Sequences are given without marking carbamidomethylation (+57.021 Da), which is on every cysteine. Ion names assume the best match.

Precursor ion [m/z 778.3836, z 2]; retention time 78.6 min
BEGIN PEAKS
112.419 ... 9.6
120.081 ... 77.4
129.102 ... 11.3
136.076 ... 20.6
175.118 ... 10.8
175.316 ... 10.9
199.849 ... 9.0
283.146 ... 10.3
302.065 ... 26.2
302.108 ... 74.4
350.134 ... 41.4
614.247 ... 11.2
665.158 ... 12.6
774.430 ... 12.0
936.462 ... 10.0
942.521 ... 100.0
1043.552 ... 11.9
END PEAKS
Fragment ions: 774.430 [y7], 942.521 [y9], 1043.552 [y10], 350.134 [b3], 614.247 [b5], 129.102 [y1-H2O], 120.081 [imm. F], 136.076 [imm. Y]
Best candidate: SDFYTPATGINELK (confidence 90%)
PTMs: none | Calculated monoisotopic mass: 1554.7566 Da | Precursor error: -2.5 ppm | From protein: Aminotransferase (BSQ49_04805, A0A3Q8C990) | Taxon: Liquorilactobacillus hordei | Precursor neutral mass: 1554.753 Da | Order taken from the database: S1-F3, P6-A7, T8-K14

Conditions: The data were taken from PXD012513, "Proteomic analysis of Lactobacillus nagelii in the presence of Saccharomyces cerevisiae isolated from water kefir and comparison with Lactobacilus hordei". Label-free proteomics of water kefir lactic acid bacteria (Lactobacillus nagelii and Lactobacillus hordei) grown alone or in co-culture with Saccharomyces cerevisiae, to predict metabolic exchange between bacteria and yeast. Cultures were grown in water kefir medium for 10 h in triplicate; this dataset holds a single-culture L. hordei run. Protein cleavage by trypsin. The instrument in this experiment was Q Exactive HF; ions were fragmented by HCD.